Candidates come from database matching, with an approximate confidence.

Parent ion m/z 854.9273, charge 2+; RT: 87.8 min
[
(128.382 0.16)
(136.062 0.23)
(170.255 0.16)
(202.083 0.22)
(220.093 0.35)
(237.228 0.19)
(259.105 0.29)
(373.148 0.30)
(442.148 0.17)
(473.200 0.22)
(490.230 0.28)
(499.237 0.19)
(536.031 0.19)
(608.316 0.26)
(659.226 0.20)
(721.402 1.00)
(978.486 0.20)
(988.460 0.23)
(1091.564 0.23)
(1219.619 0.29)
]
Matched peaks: y(2) = 220.093; y(5) = 490.230; y(9) = 988.460; b(5) = 608.316; b(6) = 721.402; b(8) = 978.486; b(9) = 1091.564; b(10) = 1219.619; y(2)-H2O = 202.083; y(4)-H2O = 373.148; y(5)-NH3 = 473.200; int(GNS) = 259.105; int(QLPC(cam)) = 499.237
What it could be: {"IQHTQLPC(cam)LQVGNSN": "90%"}
PTMs: carbamidomethylation on C8
Formula: C71H117N23O24S
Calculated monoisotopic mass: 1707.8363 Da
Precursor mass error: +2.2 ppm
Intensity explained: 76%
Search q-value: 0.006

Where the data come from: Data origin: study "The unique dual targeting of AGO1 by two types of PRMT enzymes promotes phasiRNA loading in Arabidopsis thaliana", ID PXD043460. organism=Arabidopsis thaliana. Conditions of this sample: extract: in-gel trypsin digest. The proteins had been digested by trypsin. Note that the instrument was Q Exactive.